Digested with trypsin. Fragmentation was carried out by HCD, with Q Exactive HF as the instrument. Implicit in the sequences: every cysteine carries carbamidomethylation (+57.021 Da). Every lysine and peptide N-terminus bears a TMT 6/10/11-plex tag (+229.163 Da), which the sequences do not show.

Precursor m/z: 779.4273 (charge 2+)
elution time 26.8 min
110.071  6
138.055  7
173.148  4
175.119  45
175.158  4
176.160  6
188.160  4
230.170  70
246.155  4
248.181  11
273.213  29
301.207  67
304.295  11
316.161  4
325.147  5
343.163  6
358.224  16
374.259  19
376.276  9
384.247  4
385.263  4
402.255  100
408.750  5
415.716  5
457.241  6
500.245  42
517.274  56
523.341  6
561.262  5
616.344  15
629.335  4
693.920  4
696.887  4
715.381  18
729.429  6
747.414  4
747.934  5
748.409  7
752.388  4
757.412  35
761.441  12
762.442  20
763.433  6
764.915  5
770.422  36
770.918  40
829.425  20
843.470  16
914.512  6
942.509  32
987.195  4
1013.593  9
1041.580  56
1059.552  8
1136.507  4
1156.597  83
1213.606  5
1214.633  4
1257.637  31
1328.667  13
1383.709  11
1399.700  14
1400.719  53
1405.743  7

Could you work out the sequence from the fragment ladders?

The neutral mass calculated from the precursor m/z 779.4273 and charge 2+ is 1556.840 Da.

y series, C-terminal residue first, counted from water plus a proton (19.018):
y1 175.119: +156.101 = R
y2 246.155: +71.036 = A
y ion 517.274: +271.119 = possibly D + R
y ion 616.344: +99.070 = V
y ion 729.429: +113.085 = L/I
y ion 843.470: +114.041 = N
y ion 1059.552: +216.082 = possibly D + T, or E + S
y ion 1156.597: +97.045 = P
y ion 1257.637: +101.040 = T
From the last y ion up to MH+: 300.21 = A with the terminal +229.16

b series, N-terminal residue first, counted from a proton (1.007):
b1 301.207: +300.200 = A with the terminal +229.16
b2 402.255: +101.048 = T
b ion 715.381: +313.126 = a gap of unknown composition
b ion 829.425: +114.044 = N
b ion 942.509: +113.084 = L/I
b ion 1041.580: +99.071 = V

Together the steps give ATP{216.082}NLV{271.119}AR, with each open stretch written as its mass. Leu and Ile weigh the same, so both are written L.

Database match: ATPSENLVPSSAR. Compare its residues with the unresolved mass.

SE weighs 216.075, for the gap of 216.082.
PSS weighs 271.117, for the gap of 271.119.
Calculated mass 1556.836 Da; observed 1556.840 Da.

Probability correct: 99%
Interpreted peaks:
175.119 y1
230.170 intact tag
246.155 y2
273.213 a1
301.207 b1
316.161 y3-NH3
343.163 internal-PSSA
374.259 a2
384.247 b2-H2O
402.255 b2
500.245 y5-NH3
517.274 y5
616.344 y6
715.381 b5
729.429 y7
770.422 p-H2O²⁺
770.918 p-NH3²⁺
829.425 b6
843.470 y8
914.512 a7
942.509 b7
1041.580 b8
1059.552 y10
1156.597 y11
1257.637 y12